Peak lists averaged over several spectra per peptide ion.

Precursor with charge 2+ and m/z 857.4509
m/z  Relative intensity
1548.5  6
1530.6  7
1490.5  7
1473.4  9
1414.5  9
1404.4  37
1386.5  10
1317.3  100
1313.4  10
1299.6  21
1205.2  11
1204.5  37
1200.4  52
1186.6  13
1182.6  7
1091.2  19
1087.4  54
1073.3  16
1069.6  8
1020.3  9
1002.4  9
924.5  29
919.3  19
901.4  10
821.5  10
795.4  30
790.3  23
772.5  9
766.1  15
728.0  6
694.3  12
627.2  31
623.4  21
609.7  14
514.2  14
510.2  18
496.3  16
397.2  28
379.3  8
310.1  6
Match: DLATILYETALLSSGF, probability 0.99
Modified residues: none
Chemical formula: C79H124N16O26
Share of listed intensity explained: 75%
Protein match: Heat shock protein 90 homolog (swo1, P41887)
Protein positions: 637-652
Taxon: Schizosaccharomyces pombe
Order not fixed by the main ion series: D1-A3, S14-G15
Fragment assignments: y10 (1087.4); y11 (1200.4); b13 (1404.4); b11 (1204.5); b6 (627.2); y8 (795.4); y9 (924.5); y4 (397.2); b7 (790.3); b12-H2O (1299.6); y6 (623.4); b8 (919.3); b10 (1091.2); y5 (510.2); b5-H2O (496.3); b10-H2O (1073.3); b5 (514.2); b11-H2O (1186.6); y7 (694.3); b13-H2O (1386.5); y12 (1313.4); b8-H2O (901.4); y13 (1414.5); b9-H2O (1002.4); b9 (1020.3); y10-H2O (1069.6); y11-H2O (1182.6); b15-H2O (1530.6); y3 (310.1); b15 (1548.5)

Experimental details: The specimen is from Schizosaccharomyces pombe. Fragmentation mode: CID. MS2 resolution: low (0.5 m/z tolerance).